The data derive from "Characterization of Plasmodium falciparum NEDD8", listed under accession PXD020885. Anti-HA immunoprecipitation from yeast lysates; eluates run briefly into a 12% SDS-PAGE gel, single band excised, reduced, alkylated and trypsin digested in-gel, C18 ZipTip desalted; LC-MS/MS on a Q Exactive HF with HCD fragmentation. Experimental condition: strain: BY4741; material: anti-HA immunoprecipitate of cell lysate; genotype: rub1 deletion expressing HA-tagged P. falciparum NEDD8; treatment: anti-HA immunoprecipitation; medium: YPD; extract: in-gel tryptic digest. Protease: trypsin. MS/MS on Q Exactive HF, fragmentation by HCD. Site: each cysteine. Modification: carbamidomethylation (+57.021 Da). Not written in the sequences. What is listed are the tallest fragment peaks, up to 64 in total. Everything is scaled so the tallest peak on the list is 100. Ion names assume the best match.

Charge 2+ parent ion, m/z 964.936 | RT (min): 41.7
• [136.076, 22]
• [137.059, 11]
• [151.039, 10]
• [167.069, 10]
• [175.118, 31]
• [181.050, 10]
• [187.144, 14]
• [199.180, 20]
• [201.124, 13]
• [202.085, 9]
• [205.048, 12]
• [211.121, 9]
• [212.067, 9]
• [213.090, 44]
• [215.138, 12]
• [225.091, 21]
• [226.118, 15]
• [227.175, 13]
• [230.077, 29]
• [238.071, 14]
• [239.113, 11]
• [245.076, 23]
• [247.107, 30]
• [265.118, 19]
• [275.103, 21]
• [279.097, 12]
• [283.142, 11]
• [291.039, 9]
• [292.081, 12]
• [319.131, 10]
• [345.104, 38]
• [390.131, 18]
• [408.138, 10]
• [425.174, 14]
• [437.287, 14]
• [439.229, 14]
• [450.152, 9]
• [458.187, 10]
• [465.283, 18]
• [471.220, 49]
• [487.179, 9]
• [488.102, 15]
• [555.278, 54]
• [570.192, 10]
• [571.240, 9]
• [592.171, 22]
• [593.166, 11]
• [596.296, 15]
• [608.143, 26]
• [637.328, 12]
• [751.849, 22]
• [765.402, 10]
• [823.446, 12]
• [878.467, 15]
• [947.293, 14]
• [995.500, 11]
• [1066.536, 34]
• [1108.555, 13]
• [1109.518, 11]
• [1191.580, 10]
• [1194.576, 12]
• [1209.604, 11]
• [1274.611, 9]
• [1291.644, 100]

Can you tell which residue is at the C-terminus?
Arginine, i.e. R.

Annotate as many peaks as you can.
175.118 y1 +R, 637.328 y5, 878.467 y7 +LQ, 1066.536 y9 +GM, 1194.576 y10 +Q, 1291.644 y11 +P, 408.138 b3 +EYD, 1274.611 y11-NH3, 275.103 b2-H2O, 390.131 b3-H2O, 265.118 a2, 136.076 immonium Y

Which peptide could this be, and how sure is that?
EYDETPQGMLQSFLDR (confident)

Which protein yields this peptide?
Probable dipeptidyl peptidase 3 (YOL057W, Q08225), residues 694 to 709.